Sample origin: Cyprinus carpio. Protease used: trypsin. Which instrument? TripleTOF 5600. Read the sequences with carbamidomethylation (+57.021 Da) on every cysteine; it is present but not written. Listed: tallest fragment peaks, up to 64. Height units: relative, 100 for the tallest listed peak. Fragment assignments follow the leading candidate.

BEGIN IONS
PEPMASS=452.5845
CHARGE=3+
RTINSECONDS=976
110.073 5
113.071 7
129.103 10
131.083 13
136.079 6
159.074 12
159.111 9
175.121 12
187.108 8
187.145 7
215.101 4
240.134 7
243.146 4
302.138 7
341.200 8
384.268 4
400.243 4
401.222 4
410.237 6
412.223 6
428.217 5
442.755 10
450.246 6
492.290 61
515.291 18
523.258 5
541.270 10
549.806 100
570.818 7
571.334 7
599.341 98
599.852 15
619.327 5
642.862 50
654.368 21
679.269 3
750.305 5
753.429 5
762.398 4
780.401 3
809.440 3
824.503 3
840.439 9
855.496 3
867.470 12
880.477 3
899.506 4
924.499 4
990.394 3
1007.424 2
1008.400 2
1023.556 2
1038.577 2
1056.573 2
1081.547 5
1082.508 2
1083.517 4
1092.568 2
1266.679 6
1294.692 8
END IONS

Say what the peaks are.
175.121	y1 +R
515.291	y5
442.755	y8++ +NVR
492.290	y9++ +V
549.806	y10++ +D
599.341	y11++ +V
642.862	y12++ +S
159.074	b2 +AS
401.222	y4-NH3
654.368	y6-NH3
753.429	y7-NH3
867.470	y8-NH3
1266.679	y12-H2O
240.134	b3-H2O
412.223	b8-H2O++
131.083	a2
159.111	internal-SV-CO
187.108	internal-SV
215.101	internal-VD
428.217	internal-VDVN

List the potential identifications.
ASVDVNVRPAATR
Probability correct: 99%